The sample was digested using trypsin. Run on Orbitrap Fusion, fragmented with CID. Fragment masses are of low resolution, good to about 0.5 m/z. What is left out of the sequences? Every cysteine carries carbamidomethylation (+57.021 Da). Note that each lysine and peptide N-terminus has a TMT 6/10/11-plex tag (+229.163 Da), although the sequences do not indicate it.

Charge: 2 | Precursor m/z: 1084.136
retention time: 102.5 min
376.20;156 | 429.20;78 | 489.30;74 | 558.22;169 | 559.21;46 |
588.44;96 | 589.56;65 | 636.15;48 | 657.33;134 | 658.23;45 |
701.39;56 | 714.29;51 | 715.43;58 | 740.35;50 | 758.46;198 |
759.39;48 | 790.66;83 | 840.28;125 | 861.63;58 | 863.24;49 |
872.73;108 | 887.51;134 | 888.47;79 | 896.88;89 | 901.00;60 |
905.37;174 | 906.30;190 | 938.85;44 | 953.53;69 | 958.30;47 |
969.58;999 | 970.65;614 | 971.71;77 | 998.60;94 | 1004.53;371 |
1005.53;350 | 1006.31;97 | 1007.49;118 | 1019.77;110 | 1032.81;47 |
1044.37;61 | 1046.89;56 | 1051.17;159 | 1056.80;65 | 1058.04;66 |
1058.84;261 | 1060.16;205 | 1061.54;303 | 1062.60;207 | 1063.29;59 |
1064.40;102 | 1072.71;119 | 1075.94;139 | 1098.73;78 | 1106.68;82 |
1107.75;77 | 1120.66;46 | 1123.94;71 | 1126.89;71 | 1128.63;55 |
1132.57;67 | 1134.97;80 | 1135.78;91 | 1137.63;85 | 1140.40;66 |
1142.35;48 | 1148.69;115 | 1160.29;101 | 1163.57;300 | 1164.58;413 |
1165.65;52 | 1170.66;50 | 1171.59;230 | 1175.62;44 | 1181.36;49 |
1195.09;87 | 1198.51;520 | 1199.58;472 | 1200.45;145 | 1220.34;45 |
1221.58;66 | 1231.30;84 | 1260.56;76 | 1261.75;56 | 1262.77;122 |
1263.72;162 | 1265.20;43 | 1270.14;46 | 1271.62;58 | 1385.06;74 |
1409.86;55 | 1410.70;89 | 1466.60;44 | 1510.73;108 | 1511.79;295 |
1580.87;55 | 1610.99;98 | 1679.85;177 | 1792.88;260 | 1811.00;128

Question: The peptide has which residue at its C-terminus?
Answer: Lysine, symbol K.

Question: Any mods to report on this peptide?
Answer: No, none to report.

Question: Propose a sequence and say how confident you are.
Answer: QAEVTFVGHPGNLVIK, 0.99

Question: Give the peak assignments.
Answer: 376.20 -> y1, 429.20 -> b2, 489.30 -> y2, 558.22 -> b3, 559.21 -> b3 M+1, 588.44 -> y3, 657.33 -> b4, 658.23 -> b4 M+1, 701.39 -> y4, 740.35 -> b5-H2O, 758.46 -> b5, 759.39 -> b5 M+1, 887.51 -> b6-H2O, 905.37 -> b6, 969.58 -> y7, 970.65 -> y7 M+1, 1004.53 -> b7, 1061.54 -> b8, 1062.60 -> b8 M+1, 1106.68 -> y8, 1163.57 -> y9, 1170.66 -> a9, 1198.51 -> b9, 1199.58 -> b9 M+1, 1262.77 -> y10, 1409.86 -> y11, 1466.60 -> b12, 1510.73 -> y12, 1792.88 -> y15-NH3

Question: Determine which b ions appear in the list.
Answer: b2, b3, b4, b5, b6, b7, b8, b9 and b12.

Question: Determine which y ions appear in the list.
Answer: y1, y2, y3, y4, y7, y8, y9, y10, y11 and y12.

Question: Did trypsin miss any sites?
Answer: None were missed.

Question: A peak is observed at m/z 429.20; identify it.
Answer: The signal at m/z 429.20 is annotated b2: the first 2 residues (QA), charge 1+.